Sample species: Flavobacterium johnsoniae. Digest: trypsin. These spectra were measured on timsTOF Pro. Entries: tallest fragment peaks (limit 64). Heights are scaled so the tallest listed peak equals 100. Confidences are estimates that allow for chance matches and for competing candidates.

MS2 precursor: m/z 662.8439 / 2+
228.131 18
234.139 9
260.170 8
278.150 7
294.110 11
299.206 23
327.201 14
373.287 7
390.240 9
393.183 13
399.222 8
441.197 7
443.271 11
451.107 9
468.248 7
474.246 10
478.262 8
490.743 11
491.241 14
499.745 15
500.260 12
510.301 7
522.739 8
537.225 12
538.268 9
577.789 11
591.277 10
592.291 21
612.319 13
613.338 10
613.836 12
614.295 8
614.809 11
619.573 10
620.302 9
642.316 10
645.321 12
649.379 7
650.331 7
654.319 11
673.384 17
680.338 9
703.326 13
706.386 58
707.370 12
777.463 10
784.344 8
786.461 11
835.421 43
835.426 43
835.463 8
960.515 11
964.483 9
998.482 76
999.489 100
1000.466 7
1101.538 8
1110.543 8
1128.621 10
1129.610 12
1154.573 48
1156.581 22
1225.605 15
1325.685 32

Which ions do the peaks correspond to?
278.150,y2
478.262,y4
706.386,y6
835.421,y7
998.482,y8
499.745,y8++
1154.573,y10
577.789,y10++
1225.605,y11
228.131,b3
327.201,b4
490.743,y8-H2O++
299.206,a4
654.319,precursor-NH3++

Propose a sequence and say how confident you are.
* VAGVYEIDTVMK, 0.99

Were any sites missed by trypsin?
None present.

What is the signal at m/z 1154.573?
The peak at m/z 1154.573 comes from y10, that is, the last 10 residues (GVYEIDTVMK), charge 1+.

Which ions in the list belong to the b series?
b3 and b4.